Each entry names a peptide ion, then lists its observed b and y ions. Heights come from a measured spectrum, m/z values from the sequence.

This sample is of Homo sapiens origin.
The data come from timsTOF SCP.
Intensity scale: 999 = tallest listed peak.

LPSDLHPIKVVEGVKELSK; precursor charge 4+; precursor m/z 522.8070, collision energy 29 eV
234.145 544 <y2>
298.176 533 <b3>
302.687 988 <y5^2>
347.229 411 <y3>
380.732 888 <y7^2>
413.203 588 <b4>
437.245 566 <b8^2>
445.253 644 <y8^2>
494.787 999 <y9^2>
544.322 400 <y10^2>
600.361 733 <b11^2>
604.366 599 <y5>
608.369 866 <y11^2>
663.346 511 <b6>
713.437 843 <y13^2>
760.399 644 <b7>
760.456 577 <y7>
871.496 621 <b16^2>
889.499 511 <y8>
988.567 389 <y9>
1087.636 544 <y10>

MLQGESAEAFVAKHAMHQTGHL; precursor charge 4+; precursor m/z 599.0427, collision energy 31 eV
269.161 539 <y2>
326.182 283 <y3>
373.190 115 <b3>
427.230 875 <y4>
555.289 203 <y5>
615.812 999 <y11^2>
665.346 433 <y12^2>
681.840 752 <b13^2>
692.347 504 <y6>
738.880 336 <y13^2>
774.399 300 <y14^2>
838.920 937 <y15^2>
894.425 300 <y8>
917.954 637 <y17^2>
1234.577 203 <b12>

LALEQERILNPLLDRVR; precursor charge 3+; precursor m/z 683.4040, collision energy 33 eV
215.648 592 <y3^2>
329.703 999 <y5^2>
420.732 805 <b7^2>
427.255 324 <b4>
430.288 490 <y3>
434.772 592 <y7^2>
477.274 333 <b8^2>
491.793 814 <y8^2>
533.816 83 <b9^2>
545.315 472 <y4>
548.335 398 <y9^2>
590.838 389 <b10^2>
639.364 564 <b11^2>
658.399 166 <y5>
682.928 555 <y11^2>
684.356 666 <b6>
747.449 194 <y12^2>
771.484 620 <y6>
868.536 213 <y7>
876.000 537 <y14^2>
932.542 435 <y15^2>
953.541 324 <b8>

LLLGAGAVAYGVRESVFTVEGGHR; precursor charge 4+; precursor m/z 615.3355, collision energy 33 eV
227.175 290 <b2>
312.178 105 <y2>
340.259 790 <b3>
426.221 546 <y4>
451.728 976 <y8^2>
555.263 302 <y5>
654.332 604 <y6>
687.350 604 <y12^2>
729.409 616 <b15^2>
755.379 918 <y7>
765.395 987 <y14^2>
846.926 790 <y15^2>
852.478 999 <b17^2>
882.445 616 <y16^2>
902.448 511 <y8>
931.979 616 <y17^2>
967.498 779 <y18^2>
996.008 813 <y19^2>
1001.516 244 <y9>
1060.038 325 <y21^2>
1088.548 360 <y10>

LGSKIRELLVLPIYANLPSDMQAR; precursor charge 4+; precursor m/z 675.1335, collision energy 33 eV
253.131 92 <y4^2>
354.161 191 <y6^2>
374.215 131 <y3>
402.687 462 <y7^2>
449.279 180 <b8^2>
459.229 208 <y8^2>
505.255 275 <y4>
505.821 297 <b9^2>
516.251 187 <y9^2>
555.356 572 <b10^2>
611.898 999 <b11^2>
620.282 169 <y5>
633.301 148 <y11^2>
655.425 173 <b6>
660.424 286 <b12^2>
707.314 180 <y6>
716.966 222 <b13^2>
738.369 205 <y13^2>
784.468 127 <b7>
798.498 212 <b14^2>
804.367 466 <y7>
834.016 275 <b15^2>
897.552 258 <b8>
917.451 88 <y8>
1010.636 71 <b9>
1102.531 152 <y10>
1156.643 176 <y20^2>
1222.788 145 <b11>

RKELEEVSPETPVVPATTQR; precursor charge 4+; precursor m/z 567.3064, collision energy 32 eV
337.185 999 <y6^2>
404.225 239 <y3>
442.745 709 <b7^2>
505.273 152 <y4>
527.330 326 <b4>
534.788 644 <b9^2>
535.304 463 <y10^2>
576.310 760 <y5>
599.309 224 <b10^2>
599.825 601 <y11^2>
649.833 449 <b11^2>
656.373 275 <b5>
673.363 268 <y6>
747.894 174 <b13^2>
772.431 311 <y7>
785.415 572 <b6>
871.500 355 <y8>
971.516 282 <b8>
1197.611 210 <b10>
1298.659 405 <b11>

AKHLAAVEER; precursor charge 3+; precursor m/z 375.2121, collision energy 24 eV
304.162 863 <y2>
346.216 604 <b7^2>
433.204 999 <y3>
450.282 271 <b4>
521.319 469 <b5>
532.273 691 <y4>
592.357 629 <b6>
674.347 469 <y6>

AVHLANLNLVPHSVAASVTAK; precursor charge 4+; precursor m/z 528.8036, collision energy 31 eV
218.150 446 <y2>
308.172 854 <b3>
319.198 301 <y3>
360.214 912 <b7^2>
373.724 592 <y8^2>
418.266 999 <y4>
421.256 630 <b4>
485.769 863 <y10^2>
492.293 310 <b5>
505.298 378 <y5>
534.296 611 <y11^2>
576.335 446 <y6>
606.336 921 <b6>
647.372 727 <y7>
719.420 718 <b7>
746.441 378 <y8>
833.463 621 <b8>
833.473 776 <y9>
970.532 446 <y10>
971.547 223 <y19^2>
1067.584 378 <y11>

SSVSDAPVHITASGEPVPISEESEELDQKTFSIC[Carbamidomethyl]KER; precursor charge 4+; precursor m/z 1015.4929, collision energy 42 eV
274.140 701 <b3>
304.162 375 <y2>
361.172 797 <b4>
476.199 259 <b5>
547.236 557 <b6>
583.296 519 <b12^2>
592.287 211 <y4>
644.289 86 <b7>
648.840 519 <y10^2>
655.323 317 <b14^2>
706.354 577 <y11^2>
719.844 567 <b15^2>
743.357 490 <b8>
762.896 730 <y12^2>
768.370 624 <b16^2>
792.403 365 <y6>
817.905 403 <b17^2>
827.417 250 <y13^2>
866.431 221 <b18^2>
891.938 788 <y14^2>
935.454 692 <y15^2>
939.472 230 <y7>
999.975 999 <y16^2>
1040.519 135 <y8>
1094.548 634 <b11>
1108.013 509 <y18^2>
1165.585 183 <b12>
1213.081 202 <y20^2>
1311.142 221 <y22^2>

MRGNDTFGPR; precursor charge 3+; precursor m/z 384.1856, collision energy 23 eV
272.172 374 <y2>
287.624 539 <b5^2>
329.193 999 <y3>
459.213 352 <b4>
476.262 676 <y4>
510.254 690 <y9^2>
574.240 963 <b5>
577.309 489 <y5>
675.288 309 <b6>

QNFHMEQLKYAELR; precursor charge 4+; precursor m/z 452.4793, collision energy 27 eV
288.203 544 <y2>
417.246 733 <y3>
488.283 533 <y4>
651.346 999 <y5>
779.441 255 <y6>
892.525 233 <y7>

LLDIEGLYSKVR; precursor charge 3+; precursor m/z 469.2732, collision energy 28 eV
274.187 449 <y2>
326.692 195 <y5^2>
342.202 288 <b3>
402.282 457 <y3>
411.745 898 <y7^2>
476.267 745 <y8^2>
489.314 466 <y4>
532.809 601 <y9^2>
590.322 626 <y10^2>
641.350 364 <b6>
646.864 999 <y11^2>
652.378 508 <y5>
765.462 737 <y6>
822.483 229 <y7>
951.526 567 <y8>